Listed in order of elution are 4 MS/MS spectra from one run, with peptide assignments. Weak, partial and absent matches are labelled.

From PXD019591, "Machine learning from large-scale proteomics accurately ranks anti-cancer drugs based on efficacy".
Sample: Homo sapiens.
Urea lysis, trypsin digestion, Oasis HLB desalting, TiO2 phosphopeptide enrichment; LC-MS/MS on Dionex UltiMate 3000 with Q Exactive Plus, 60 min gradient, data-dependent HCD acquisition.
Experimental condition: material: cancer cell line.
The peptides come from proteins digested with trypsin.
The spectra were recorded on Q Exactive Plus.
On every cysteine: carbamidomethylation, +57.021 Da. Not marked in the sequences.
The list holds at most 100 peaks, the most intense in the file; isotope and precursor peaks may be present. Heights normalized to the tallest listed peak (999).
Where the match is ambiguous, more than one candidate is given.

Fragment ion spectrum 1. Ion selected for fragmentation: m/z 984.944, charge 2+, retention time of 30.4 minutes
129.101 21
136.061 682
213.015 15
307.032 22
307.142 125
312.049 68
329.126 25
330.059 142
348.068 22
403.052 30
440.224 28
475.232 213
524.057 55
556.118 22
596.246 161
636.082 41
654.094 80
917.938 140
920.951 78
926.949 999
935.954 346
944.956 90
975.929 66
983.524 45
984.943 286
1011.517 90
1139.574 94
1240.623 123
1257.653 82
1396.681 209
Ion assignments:
- precursor-98^2+, 935.954
- precursor^2+, 984.943
- y4, 475.232
- b14-98, 1396.681
- y2, 307.142
- b12, 1240.623
- b11, 1139.574
- b10, 1011.517
- precursor-18^2+, 975.929
- a10, 983.524
- b4, 440.224
- int. PAC, 329.126
- y1-18, 129.101
Peptide candidates:
1. RGPEVTSQGVQTSS(ph)PACK (prob. 80%)
2. RGPEVTSQGVQTS(ph)SPACK (prob. 5%)
Protein: Ataxin-2 (ATXN2, Q99700)

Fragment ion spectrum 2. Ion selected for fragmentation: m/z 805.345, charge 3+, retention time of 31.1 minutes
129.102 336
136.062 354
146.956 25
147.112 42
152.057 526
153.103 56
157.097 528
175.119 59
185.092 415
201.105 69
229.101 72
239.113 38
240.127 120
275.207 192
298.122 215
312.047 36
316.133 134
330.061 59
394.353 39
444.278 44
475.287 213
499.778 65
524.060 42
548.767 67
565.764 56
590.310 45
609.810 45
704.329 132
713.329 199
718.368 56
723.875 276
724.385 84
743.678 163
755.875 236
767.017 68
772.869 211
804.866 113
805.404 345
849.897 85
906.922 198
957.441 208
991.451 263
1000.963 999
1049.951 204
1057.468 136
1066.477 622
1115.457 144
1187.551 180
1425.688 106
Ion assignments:
- y19-98^2+, 1000.963
- y20-98^2+, 1066.477
- a2, 157.097
- b2, 185.092
- y1-18, 129.102
- b3-18, 298.122
- y4, 475.287
- y18-98^2+, 957.441
- y19^2+, 1049.951
- y13-98^2+, 713.329
- y17-98^2+, 906.922
- y2, 275.207
- y11-98, 1187.551
- y20^2+, 1115.457
- b3, 316.133
- y16-98^2+, 849.897
- int. PM, 229.101
- int. PM-28, 201.105
- y6, 718.368
- y10-98^2+, 565.764
- y5, 590.310
- y1, 147.112
- int. HT, 239.113
Peptide candidates:
1. SPMSTNSSVHTGS(ph)DVEQDAEKK (prob. 95%)
Formula: C93H153N28O43PS; Bond coverage: 7 of 21; Protein: MYND-type zinc finger-containing chromatin reader ZMYND8 (ZMYND8, Q9ULU4)

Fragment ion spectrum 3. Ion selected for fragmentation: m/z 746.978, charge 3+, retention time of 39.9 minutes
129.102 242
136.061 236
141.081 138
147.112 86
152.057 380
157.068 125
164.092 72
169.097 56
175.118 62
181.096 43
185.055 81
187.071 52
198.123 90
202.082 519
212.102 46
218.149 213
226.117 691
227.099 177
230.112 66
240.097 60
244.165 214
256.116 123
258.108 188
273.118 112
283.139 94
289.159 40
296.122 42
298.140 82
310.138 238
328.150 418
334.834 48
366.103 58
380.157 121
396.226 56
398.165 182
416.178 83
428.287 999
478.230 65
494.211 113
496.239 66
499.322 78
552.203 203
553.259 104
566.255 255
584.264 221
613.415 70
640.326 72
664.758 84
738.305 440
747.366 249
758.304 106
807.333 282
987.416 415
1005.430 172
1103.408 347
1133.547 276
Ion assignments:
- y6, 738.305
- int. PET, 328.150
- y9, 1103.408
- y7-98, 807.333
- b7-18, 566.255
- y1-18, 129.102
- int. PET-18, 310.138
- b7, 584.264
- y2, 244.165
- y9^2+, 552.203
- b3, 258.108
- b5-18, 398.165
- y9-98, 1005.430
- int. PETPQ, 553.259
- y1, 147.112
- y11^2+, 664.758
- b5, 416.178
- int. APE, 298.140
- y6-98, 640.326
- int. PAPET, 496.239
- a3, 230.112
- b3-18, 240.097
- int. PTS(ph), 366.103
- b2, 187.071
Peptide candidates:
1. EGAASPAPETPQPTS(ph)PETS(ph)PK (prob. 85%)
2. EGAASPAPETPQPTS(ph)PET(ph)SPK (prob. 10%)
Formula: C88H141N23O41P2; Bond coverage: 9 of 20; Protein: Coiled-coil domain-containing protein 9 (CCDC9, Q9Y3X0)

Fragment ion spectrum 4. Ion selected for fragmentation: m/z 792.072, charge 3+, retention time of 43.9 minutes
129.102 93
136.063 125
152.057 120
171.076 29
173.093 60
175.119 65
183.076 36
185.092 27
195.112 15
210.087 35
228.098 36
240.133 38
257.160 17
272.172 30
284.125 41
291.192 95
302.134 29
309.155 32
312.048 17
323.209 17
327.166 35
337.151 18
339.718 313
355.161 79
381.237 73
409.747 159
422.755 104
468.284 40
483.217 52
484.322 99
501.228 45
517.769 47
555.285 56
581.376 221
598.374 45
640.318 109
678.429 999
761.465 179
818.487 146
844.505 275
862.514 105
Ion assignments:
- y6, 678.429
- y6^2+, 339.718
- y5, 581.376
- y7-98, 761.465
- y8-98, 862.514
- y4, 484.322
- y5^2+, 291.192
- b4-18, 355.161
- y7-98^2+, 381.237
- y1, 175.119
- a2, 173.093
- b12-18^2+, 555.285
- b5-18, 483.217
- b5, 501.228
- b3-18, 284.125
- b2-18, 183.076
- b3, 302.134
- y2-17, 257.160
- int. PP, 195.112
Peptide candidates:
1. EATAQKPTGSVGSTVTT(ph)PPPLVR (prob. 85%)
Formula: C99H169N28O37P; Bond coverage: 6 of 22; Protein: Transcriptional repressor p66-alpha (GATAD2A, Q86YP4)